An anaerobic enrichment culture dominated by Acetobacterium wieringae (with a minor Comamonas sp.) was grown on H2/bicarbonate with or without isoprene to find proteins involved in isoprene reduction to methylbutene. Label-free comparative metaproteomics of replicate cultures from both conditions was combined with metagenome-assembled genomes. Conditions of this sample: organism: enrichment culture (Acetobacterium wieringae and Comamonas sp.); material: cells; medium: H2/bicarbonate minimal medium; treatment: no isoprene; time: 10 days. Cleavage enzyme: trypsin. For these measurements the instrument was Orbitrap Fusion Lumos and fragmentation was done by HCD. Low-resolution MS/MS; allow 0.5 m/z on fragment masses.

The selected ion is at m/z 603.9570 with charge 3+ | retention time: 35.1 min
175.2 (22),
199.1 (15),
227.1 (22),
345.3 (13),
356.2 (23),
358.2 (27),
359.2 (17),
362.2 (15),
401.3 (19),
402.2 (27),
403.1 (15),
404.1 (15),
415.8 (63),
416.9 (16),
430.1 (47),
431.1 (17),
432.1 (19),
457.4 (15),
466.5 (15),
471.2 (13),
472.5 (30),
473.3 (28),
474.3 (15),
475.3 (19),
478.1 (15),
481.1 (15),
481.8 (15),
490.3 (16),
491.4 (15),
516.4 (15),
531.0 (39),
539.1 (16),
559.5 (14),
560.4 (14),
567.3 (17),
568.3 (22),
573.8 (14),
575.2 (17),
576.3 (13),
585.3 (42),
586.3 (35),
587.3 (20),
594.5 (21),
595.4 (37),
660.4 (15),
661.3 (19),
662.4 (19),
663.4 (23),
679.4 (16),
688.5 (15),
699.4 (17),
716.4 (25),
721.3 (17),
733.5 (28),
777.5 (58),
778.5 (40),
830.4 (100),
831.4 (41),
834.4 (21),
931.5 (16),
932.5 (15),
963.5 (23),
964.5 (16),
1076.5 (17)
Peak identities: 362.2 y3, 475.3 y4, 733.5 y6, 830.4 y7, 415.8 y7^2, 931.5 y8, 466.5 y8^2, 490.3 b4, 345.3 y3-NH3, 585.3 b5-H2O, 699.4 b6-NH3, 457.4 y4-H2O or y8-H2O^2, 831.4 y7 isotope
Possible sequences: {"MNDELLYTPEEISQK": "very strong"}
Elemental formula: C78H124N18O29S; Calculated mass: 1808.8502 Da; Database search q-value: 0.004